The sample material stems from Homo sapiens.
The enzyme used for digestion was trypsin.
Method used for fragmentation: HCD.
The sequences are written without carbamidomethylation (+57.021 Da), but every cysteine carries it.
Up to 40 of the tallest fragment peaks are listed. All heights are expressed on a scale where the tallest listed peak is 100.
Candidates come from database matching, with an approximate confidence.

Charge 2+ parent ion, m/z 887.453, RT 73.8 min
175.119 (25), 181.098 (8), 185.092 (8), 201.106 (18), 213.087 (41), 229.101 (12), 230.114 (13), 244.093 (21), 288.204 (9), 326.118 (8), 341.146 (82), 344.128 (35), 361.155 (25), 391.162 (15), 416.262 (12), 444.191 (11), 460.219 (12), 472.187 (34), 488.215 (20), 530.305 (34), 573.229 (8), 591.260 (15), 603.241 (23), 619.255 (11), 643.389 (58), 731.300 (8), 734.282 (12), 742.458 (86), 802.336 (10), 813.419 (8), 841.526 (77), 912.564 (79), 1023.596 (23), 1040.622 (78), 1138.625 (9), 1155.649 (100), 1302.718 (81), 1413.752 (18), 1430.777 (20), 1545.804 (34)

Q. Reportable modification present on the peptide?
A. None to report.

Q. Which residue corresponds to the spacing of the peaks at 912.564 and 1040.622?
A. Gap of 128.058 observed, consistent with residue mass 128.059 for glutamine (Q).

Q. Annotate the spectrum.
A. 175.119 y1 | 185.092 internal PD-CO | 201.106 a2 | 213.087 internal PD | 229.101 b2 | 244.093 internal DQ | 288.204 y2 | 326.118 b3-H2O | 341.146 internal PDQ | 344.128 b3 | 391.162 internal DQF | 416.262 y3 | 444.191 a4 | 472.187 b4 | 488.215 internal PDQF | 530.305 y4 | 591.260 a5 | 603.241 internal PDQFD | 619.255 b5 | 643.389 y5 | 731.300 internal PDQFDQ | 734.282 b6 | 742.458 y6 | 813.419 y14-NH3²⁺ | 841.526 y7 | 912.564 y8 | 1023.596 y9-NH3 | 1040.622 y9 | 1138.625 y10-NH3 | 1155.649 y10 | 1302.718 y11 | 1413.752 y12-NH3 | 1430.777 y12 | 1545.804 y13

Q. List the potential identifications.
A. MPDQFDQAVVLNQLR
Match confidence: 0.99
Competing matches: -